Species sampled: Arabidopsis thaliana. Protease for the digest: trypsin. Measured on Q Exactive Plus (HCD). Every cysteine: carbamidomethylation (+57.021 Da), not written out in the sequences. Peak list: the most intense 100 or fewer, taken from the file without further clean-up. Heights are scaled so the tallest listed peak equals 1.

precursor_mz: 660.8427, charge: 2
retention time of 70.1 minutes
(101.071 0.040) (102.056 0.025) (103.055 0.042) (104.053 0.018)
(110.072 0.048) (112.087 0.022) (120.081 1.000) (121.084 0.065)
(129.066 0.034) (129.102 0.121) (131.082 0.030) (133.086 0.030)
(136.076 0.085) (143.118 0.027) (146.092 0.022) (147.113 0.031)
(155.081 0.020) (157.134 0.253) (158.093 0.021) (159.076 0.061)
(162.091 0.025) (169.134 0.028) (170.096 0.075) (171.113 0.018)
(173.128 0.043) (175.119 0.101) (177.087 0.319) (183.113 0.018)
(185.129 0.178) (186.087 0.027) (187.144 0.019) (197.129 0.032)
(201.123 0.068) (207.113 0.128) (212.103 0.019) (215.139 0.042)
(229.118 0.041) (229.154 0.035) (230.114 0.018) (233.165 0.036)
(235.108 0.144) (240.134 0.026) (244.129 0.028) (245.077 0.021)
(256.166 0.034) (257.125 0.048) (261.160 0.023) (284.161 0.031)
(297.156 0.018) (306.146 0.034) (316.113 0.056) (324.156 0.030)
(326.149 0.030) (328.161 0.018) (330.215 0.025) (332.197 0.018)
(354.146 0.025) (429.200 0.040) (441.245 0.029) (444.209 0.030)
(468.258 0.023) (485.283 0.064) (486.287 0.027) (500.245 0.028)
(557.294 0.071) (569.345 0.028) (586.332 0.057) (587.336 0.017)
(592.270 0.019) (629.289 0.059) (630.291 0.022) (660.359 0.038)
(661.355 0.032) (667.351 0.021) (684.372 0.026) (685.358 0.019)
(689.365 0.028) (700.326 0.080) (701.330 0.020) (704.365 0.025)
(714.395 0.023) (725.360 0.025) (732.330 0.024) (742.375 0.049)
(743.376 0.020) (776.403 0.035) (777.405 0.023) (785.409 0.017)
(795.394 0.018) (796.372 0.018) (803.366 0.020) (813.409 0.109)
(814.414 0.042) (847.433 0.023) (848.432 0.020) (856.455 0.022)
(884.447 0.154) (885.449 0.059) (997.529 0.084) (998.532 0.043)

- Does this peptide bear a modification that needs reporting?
  No, there is none to report.

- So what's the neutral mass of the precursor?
  Mass (neutral) 1319.671 Da, computed as (m/z − 1.00728) × 2.

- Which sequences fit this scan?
  1. ALAGQKDEALFSA	0.99

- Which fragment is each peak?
  101.07 immonium Q
102.06 immonium E
120.08 immonium F
121.08 immonium F iso1
129.07 int AG
157.13 a(2)+
158.09 int GQ-CO
159.08 y(2)-H2O+
177.09 y(2)+
185.13 b(2)+
186.09 int GQ
207.11 int FS-CO
233.17 int LF-CO
235.11 int FS
244.13 int KD
245.08 int DE
256.17 b(3)+
257.13 int AGQ
261.16 int LF
306.15 y(3)-H2O+
316.11 int DEA
324.16 y(3)+
332.20 int ALF
429.20 int DEAL
441.25 b(5)+
444.21 int KDEA
569.35 b(6)+
684.37 b(7)+
795.39 b(8)-H2O+
813.41 b(8)+
814.41 b(8)+ iso1
856.46 a(9)+
884.45 b(9)+
885.45 b(9)+ iso1
997.53 b(10)+
998.53 b(10)+ iso1

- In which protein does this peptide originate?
  5-methyltetrahydropteroyltriglutamate--homocysteine methyltransferase 1 (MS1, O50008), residues 367 to 379 (other genes whose proteins hold it: 1).

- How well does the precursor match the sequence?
  -1.0 ppm, based on a calculated m/z of 660.8433.

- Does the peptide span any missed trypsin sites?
  The count is 1, after K6.